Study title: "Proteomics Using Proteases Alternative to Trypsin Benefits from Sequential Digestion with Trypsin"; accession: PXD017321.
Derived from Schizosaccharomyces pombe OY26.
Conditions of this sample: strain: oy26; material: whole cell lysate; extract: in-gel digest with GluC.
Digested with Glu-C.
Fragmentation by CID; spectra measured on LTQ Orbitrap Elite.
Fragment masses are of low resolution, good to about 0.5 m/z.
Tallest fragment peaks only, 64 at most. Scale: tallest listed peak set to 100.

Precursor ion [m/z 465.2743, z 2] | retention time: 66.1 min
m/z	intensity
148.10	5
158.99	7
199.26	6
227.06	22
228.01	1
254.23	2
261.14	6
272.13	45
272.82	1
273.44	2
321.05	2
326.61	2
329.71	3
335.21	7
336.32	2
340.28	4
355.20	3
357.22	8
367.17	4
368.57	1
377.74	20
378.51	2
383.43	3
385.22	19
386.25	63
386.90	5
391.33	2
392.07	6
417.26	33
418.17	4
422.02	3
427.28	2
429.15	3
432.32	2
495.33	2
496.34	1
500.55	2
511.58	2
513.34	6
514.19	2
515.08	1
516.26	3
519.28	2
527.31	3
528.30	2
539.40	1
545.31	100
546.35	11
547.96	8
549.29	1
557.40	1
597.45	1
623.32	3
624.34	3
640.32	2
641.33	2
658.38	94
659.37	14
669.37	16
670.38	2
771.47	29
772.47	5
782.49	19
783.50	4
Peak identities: y1 = 148.10 | b2 = 158.99 | b3-H2O = 254.23 | y2 = 261.14 | b3 = 272.13 | y5++ = 329.71 | a4 = 357.22 | b4-H2O = 367.17 | b4 = 385.22 | y6++ = 386.25 | y3 = 417.26 | y3 isotope = 418.17 | b5 = 513.34 | b5 isotope = 514.19 | y4-H2O = 527.31 | y4 = 545.31 | y4 isotope = 546.35 | y5 = 658.38 | y5 isotope = 659.37 | b6 = 669.37 | b6 isotope = 670.38 | y6 = 771.47 | y6 isotope = 772.47 | b7 = 782.49 | b7 isotope = 783.50
Peptide candidates: {"SAILQRLE": 0.99}
Chemical formula: C40H72N12O13
Monoisotopic mass: 928.5342 Da
Matched intensity: 78%
Cleavages seen: 6 of 7
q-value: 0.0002
Taxon: Schizosaccharomyces pombe
Precursor neutral mass: 928.534 Da
Residues the ladder does not order: S1-A2